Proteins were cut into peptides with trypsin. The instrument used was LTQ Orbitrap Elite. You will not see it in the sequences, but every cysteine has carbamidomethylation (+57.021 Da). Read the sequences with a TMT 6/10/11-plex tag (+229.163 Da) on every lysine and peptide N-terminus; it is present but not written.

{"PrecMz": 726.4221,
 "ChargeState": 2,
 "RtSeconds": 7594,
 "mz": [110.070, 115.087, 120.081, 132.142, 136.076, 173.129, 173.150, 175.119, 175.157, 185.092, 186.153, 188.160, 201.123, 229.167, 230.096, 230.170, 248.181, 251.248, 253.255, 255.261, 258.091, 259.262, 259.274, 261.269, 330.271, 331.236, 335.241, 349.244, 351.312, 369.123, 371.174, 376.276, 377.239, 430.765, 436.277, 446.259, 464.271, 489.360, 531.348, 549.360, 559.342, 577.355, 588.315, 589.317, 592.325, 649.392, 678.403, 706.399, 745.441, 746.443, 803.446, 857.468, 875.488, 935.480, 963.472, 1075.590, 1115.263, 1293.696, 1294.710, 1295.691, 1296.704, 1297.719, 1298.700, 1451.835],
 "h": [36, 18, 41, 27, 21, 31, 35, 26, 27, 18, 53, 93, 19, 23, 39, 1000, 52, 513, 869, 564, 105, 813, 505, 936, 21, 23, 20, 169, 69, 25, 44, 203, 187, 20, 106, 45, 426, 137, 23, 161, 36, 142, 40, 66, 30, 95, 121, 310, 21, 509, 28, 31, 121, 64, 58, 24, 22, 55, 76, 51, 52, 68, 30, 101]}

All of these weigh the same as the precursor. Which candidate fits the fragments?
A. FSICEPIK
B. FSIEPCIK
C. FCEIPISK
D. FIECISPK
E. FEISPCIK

Option B, FSIEPCIK. Matched b and y ions per candidate: 8 for A, 11 for B, 3 for C, 3 for D and 9 for E.

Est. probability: 99%
Annotated peaks: F immonium = 120.08, whole tag = 230.17, a1 = 349.24, internal-PCI = 371.17, y1 = 376.28, b1 = 377.24, a2 = 436.28, b2-H2O = 446.26, b2 = 464.27, y2 = 489.36, a3 = 549.36, b3-H2O = 559.34, b3 = 577.36, y3 = 649.39, a4 = 678.40, b4 = 706.40, y4 = 746.44, b5 = 803.45, y5-H2O = 857.47, y5 = 875.49, a6 = 935.48, b6 = 963.47, p = 1451.84